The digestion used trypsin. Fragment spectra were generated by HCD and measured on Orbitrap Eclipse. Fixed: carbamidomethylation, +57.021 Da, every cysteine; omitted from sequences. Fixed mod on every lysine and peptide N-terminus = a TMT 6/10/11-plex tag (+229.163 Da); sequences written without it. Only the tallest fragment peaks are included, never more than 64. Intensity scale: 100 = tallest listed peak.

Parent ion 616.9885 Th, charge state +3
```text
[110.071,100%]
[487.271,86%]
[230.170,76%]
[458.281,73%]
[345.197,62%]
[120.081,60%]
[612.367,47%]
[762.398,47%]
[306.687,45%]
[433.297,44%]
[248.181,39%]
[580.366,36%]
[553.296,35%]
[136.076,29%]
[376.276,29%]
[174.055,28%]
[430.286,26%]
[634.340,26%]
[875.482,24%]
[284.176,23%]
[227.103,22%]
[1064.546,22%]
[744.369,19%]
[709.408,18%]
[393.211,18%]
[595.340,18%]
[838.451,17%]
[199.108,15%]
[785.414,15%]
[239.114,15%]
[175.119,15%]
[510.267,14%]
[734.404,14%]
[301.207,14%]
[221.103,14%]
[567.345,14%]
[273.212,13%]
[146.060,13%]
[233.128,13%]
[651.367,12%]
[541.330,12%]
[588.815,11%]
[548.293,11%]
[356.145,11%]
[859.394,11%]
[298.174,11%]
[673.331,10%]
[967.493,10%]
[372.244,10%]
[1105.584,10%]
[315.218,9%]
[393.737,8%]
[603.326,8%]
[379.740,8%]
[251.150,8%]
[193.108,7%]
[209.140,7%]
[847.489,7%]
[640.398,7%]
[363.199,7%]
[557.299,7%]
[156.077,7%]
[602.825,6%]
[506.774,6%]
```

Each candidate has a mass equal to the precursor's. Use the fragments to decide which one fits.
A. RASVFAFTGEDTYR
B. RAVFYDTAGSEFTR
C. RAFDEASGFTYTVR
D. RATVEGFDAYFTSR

Choose D, RATVEGFDAYFTSR. Matched b and y ions per candidate: 1 for A, 1 for B, 1 for C and 10 for D.

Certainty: 0.98
Fragment ions: 120.081 [Imm-F], 136.076 [Imm-Y], 175.119 [y1], 230.170 [tag ion], 363.199 [y3], 393.737 [b5(2+)], 487.271 [b7-17(2+)], 510.267 [y4], 541.330 [b3-17], 553.296 [b8(2+)], 588.815 [b9(2+)], 640.398 [b4-17], 673.331 [y5], 744.369 [y6], 859.394 [y7], 1105.584 [b8]